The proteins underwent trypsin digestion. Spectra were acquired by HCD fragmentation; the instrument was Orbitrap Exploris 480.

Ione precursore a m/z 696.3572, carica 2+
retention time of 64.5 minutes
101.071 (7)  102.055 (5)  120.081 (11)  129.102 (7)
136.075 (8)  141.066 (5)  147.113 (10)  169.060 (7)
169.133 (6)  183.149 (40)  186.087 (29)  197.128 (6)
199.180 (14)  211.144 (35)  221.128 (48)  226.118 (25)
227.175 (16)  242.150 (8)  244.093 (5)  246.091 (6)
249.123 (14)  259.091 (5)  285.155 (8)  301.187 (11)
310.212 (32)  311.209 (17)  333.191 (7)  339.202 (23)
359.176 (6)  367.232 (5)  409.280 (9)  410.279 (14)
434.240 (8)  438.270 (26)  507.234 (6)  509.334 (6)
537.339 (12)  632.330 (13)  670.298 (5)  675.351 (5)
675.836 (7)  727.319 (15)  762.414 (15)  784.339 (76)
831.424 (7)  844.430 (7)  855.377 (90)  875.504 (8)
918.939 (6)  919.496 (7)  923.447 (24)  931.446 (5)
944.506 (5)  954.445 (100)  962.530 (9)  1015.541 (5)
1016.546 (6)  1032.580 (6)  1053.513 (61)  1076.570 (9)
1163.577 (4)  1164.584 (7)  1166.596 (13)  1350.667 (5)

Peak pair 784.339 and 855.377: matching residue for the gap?
gap=71.038; residue=alanine (A); residue mass=71.037

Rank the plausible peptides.
- GAPIVVAGGYGMGSR (0.99)

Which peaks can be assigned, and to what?
a2 (101.071), imm. Y (136.075), internal-PI-CO (183.149), internal-AGG (186.087), internal-PI (211.144), b3 (226.118), internal-GMG (246.091), internal-VAGG (285.155), internal-PIV (310.212), a4 (311.209), b4 (339.202), internal-PIVV (409.280), a5 (410.279), b5 (438.270), y5 (507.234), b6 (537.339), y13++ (632.330), y6 (670.298), y7 (727.319), y8 (784.339), y9 (855.377), y10 (954.445), y11 (1053.513), y12 (1166.596)

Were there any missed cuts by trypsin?
No.

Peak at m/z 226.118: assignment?
The ion b3 accounts for m/z 226.118: the first 3 residues (GAP), charge 1+.

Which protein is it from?
Acryloyl-CoA reductase electron transfer subunit beta (acrA, A0A6N2VKM1, Bacteroides intestinalis), residues 218 to 232; it is shared, with other genes numbering 4.